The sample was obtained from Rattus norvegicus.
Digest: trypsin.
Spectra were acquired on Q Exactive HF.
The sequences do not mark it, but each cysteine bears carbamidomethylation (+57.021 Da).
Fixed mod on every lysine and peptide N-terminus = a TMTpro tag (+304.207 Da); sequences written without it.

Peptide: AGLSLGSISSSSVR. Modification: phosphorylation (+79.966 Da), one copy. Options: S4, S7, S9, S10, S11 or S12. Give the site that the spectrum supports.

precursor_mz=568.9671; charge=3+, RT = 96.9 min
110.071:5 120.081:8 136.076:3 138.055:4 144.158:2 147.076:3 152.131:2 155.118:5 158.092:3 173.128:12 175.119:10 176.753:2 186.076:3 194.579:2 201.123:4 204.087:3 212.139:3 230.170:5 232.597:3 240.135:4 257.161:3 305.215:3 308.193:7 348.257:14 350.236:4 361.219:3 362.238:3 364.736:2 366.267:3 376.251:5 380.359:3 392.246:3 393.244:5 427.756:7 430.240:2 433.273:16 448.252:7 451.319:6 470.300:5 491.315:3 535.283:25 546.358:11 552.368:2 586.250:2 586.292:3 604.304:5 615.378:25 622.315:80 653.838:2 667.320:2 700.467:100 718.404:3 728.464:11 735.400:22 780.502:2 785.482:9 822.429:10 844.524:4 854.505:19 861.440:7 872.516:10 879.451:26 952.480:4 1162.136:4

The position is S4, as in AGLS(ph)LGSISSSSVR. On the basis of y8 at 822.429 and y9 at 879.451, the site that fits is S4, not S7. Supporting ion data: y6 at 622.315, y7 at 735.400 and y9 at 879.451. Fit: S4, not S9. Ion evidence (y5 at 535.283, y6 at 622.315 and y9 at 879.451) fits S4, not S10.

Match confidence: firm, 99%
Fragment ions:
y1-17: 158.092
SI-28 internal: 173.128
y1: 175.119
SI internal: 201.123
y2-17: 257.161
whole tag: 305.215
a1: 348.257
y3: 361.219
b1: 376.251
y4-18: 430.240
b2: 433.273
y4: 448.252
y5: 535.283
b3: 546.358
y6-18: 604.304
b4-98: 615.378
y6: 622.315
b5-98: 728.464
y7: 735.400
b6-98: 785.482
y8: 822.429
y9-18: 861.440
b7-98: 872.516
y9: 879.451
b7-18: 952.480